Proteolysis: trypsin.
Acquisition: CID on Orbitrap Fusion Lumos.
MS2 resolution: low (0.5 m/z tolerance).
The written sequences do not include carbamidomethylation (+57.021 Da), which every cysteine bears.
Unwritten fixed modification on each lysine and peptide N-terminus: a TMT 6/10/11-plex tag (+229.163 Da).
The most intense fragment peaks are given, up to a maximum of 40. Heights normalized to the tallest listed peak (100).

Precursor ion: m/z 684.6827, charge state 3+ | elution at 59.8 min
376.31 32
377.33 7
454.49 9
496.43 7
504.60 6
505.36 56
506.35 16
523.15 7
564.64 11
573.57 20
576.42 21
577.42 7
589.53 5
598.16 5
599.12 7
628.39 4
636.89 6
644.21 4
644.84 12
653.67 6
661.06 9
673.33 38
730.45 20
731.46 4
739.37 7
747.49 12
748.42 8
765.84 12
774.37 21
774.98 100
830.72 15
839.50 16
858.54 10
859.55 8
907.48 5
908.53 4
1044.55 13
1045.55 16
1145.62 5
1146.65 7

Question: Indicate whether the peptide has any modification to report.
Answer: Negative.

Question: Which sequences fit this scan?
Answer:
#1 IGLDTEGETCGNAEK, almost certain, 99%

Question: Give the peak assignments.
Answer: y1 at 376.31; y2 at 505.36; y3 at 576.42; y5 at 747.49; y6 at 907.48; y6++ at 454.49; b4 at 628.39; b6 at 858.54; b8 at 1044.55; b9 at 1145.62; b9++ at 573.57; b13++ at 774.37; y1 isotope at 377.33; y2 isotope at 506.35; y3 isotope at 577.42

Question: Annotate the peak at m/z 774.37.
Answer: m/z 774.37 is identified as b13++, representing the first 13 residues (IGLDTEGETCGNA), charge 2+.

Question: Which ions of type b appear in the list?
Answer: b4, b6, b8, b9 and b13.

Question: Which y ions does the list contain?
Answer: y1, y2, y3, y5 and y6.